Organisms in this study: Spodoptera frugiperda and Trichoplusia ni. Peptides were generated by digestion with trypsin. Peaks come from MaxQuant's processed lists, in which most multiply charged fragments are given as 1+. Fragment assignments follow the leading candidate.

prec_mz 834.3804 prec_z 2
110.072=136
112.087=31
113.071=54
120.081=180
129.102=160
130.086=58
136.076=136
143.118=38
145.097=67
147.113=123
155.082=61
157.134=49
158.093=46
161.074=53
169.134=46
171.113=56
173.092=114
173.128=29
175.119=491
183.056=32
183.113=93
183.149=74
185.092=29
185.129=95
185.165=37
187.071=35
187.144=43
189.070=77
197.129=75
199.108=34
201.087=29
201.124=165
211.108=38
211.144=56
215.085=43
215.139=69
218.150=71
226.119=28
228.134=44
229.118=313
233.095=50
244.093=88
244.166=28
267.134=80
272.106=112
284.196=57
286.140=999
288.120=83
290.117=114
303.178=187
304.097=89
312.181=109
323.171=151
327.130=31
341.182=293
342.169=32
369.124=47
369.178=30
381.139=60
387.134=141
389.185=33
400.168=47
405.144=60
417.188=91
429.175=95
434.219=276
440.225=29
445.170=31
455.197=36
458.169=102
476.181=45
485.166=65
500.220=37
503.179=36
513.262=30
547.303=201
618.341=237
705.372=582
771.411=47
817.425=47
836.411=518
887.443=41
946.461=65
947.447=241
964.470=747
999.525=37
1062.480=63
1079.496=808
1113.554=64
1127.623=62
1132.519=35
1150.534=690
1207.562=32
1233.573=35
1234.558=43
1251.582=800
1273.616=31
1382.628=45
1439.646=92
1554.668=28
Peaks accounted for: 112.087 = immonium R-NH3 | 145.097 = int. TA-CO | 155.082 = int. TA-H2O | 157.134 = int. AL-CO | 158.093 = y_1-NH3+ | 161.074 = int. GM-CO | 173.092 = int. TA | 175.119 = y_1+ | 185.129 = int. AL | 187.071 = int. AD | 189.070 = int. GM | 201.124 = a_2+ | 211.108 = b_2-H2O+ | 215.085 = int. MT-H2O | 229.118 = b_2+ | 233.095 = int. MT | 244.093 = int. DQ | 272.106 = int. GMT-H2O | 286.140 = b_3+ | 288.120 = int. TAD | 290.117 = int. GMT | 303.178 = y_2+ | 304.097 = int. DGM | 405.144 = int. DGMT | 434.219 = y_3+ | 500.220 = b_5-H2O+ | 547.303 = y_4+ | 618.341 = y_5+ | 705.372 = y_6+ | 836.411 = y_7+ | 946.461 = y_8-H2O+ | 947.447 = y_8-NH3+ | 964.470 = y_8+ | 1062.480 = y_9-NH3+ | 1079.496 = y_9+ | 1132.519 = y_10-H2O+ | 1150.534 = y_10+ | 1233.573 = y_11-H2O+ | 1251.582 = y_11+ | 1382.628 = y_12+ | 1439.646 = y_13+ | 1554.668 = y_14+
Peptide candidates:
1. LDGMTADQMSALMQR | 99%
Elemental formula: C66H114N20O24S3 | Mass error: -0.9 ppm | Explained intensity: 70% | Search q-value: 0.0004